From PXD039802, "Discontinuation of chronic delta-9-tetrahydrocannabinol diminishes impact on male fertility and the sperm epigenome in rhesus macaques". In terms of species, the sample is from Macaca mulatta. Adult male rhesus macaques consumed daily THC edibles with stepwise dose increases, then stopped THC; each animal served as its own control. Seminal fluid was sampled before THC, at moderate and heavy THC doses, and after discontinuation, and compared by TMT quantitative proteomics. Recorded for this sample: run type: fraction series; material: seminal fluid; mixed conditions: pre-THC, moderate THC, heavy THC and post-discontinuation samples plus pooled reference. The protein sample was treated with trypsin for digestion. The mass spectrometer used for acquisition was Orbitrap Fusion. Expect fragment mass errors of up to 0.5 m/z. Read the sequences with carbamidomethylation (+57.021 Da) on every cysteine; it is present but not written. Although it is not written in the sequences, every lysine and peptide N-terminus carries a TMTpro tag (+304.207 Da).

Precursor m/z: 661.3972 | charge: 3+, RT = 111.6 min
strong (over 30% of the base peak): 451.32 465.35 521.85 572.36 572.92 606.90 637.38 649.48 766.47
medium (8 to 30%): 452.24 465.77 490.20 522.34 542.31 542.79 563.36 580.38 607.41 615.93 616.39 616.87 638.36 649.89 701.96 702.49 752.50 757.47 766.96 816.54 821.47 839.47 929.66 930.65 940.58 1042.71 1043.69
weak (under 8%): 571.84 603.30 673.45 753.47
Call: GIVELLLTSDGEK
Est. probability: 0.99
Calculated monoisotopic mass: 1981.1593 Da; Mass error: +5.3 ppm; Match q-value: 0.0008; Observed mass: 1981.170 Da; Order not shown by the fragments: G1-L5
Fragment annotation:
y1	451.32
y1 isotope	452.24
b6++	465.35
b7++	521.85
y2-NH3 or b8-H2O++	563.36
b8++	572.36
y2	580.38
b9-H2O++	606.90
b9++	616.39
y3	637.38
y3 isotope	638.36
b10++	673.45
b11++	701.96
y4	752.50
y4 isotope	753.47
b12-H2O++	757.47
b12++	766.47
b5	816.54
y5-H2O	821.47
y5	839.47
b6	929.66
b6 isotope	930.65
y6	940.58
b7	1042.71
b7 isotope	1043.69